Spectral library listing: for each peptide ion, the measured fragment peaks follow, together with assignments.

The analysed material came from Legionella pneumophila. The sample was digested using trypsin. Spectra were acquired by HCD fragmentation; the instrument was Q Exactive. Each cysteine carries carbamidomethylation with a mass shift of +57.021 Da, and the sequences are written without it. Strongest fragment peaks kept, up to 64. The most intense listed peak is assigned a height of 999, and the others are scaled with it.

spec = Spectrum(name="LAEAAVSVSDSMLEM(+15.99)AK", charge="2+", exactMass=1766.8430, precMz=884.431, peaks=[(102.8759, 42), (119.4680, 56), (119.6113, 47), (119.9132, 47), (131.0787, 43), (131.7323, 43), (132.3902, 47), (135.3561, 46), (136.0759, 46), (137.3326, 42), (149.2699, 49), (157.1335, 68, "a2"), (167.5595, 48), (185.1286, 320, "b2"), (201.0870, 75), (212.9555, 999), (212.9618, 210), (226.1552, 54), (240.8010, 47), (242.1498, 53, "internal AAV"), (266.0414, 40), (272.1241, 289, "internal AEA"), (274.6288, 46), (302.3613, 866), (302.3716, 92), (314.1707, 103, "b3"), (315.1667, 69), (343.1611, 260, "internal AEAA"), (361.1048, 64), (363.9502, 49), (365.1850, 258, "y3"), (385.2083, 219, "b4"), (426.2713, 77), (428.2503, 71, "a5"), (442.2296, 92), (456.2448, 269, "b5"), (494.2281, 47, "y4"), (504.0922, 47), (525.2654, 84), (550.8824, 48), (553.2991, 76), (555.3142, 76, "b6"), (605.3102, 42), (615.8247, 45), (624.3356, 88, "b7-H2O"), (670.9657, 46), (726.6133, 55), (738.3516, 57, "y6"), (787.5519, 45), (940.4096, 90, "y8"), (963.4475, 183, "y9-CH4SO"), (1027.4424, 400, "y9"), (1062.5107, 63, "y10-CH4SO"), (1126.5145, 174, "y10"), (1149.5491, 324, "y11-CH4SO"), (1213.5446, 565, "y11"), (1248.6167, 72, "y12-CH4SO"), (1312.6133, 177, "y12"), (1383.6471, 79, "y13"), (1562.6311, 50)])
Probability correct: 99%